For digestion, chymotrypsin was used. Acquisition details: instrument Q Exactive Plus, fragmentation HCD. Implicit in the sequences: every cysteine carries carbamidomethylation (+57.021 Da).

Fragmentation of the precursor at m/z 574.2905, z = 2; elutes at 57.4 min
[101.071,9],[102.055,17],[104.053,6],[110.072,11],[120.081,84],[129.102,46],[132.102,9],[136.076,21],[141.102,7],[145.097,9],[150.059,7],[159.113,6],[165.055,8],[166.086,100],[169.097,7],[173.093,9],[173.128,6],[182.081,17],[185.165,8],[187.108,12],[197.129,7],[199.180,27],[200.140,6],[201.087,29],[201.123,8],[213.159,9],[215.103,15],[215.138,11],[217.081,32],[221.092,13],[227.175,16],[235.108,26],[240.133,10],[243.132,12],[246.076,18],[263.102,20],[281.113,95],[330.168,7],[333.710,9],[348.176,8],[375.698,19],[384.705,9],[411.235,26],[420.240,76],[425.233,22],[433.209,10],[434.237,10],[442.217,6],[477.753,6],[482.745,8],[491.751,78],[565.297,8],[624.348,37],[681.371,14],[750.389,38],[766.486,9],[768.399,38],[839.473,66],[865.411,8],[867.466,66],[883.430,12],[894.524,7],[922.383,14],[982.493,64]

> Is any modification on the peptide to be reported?
Yes. Modification list: cyclisation to pyroglutamate on the N-terminus.

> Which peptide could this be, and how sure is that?
#1 (-17.03)-QKRLDGSVDF - 99%

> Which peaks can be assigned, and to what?
166.086 y(1), 281.113 y(2), 240.133 b(2), 624.348 b(5), 681.371 b(6), 768.399 b(7), 384.705 b(7)^2, 867.466 b(8), 434.237 b(8)^2, 982.493 b(9), 491.751 b(9)^2, 263.102 y(2)-H2O, 750.389 b(7)-H2O, 375.698 b(7)-H2O^2, 425.233 b(8)-H2O^2, 482.745 b(9)-H2O^2, 839.473 a(8), 159.113 internal SV-CO, 169.097 internal SV-H2O, 187.108 internal SV, 215.103 internal VD, 101.071 immonium Q, 120.081 immonium F

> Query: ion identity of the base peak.
Ion: y(1). m/z: 166.086. Corresponds to the last residue (F), charge 1+.

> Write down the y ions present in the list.
y1 and y2.

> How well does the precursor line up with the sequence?
A theoretical m/z of 574.2907 puts the error at -0.4 ppm.

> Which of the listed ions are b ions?
b2, b5, b6, b7, b8 and b9.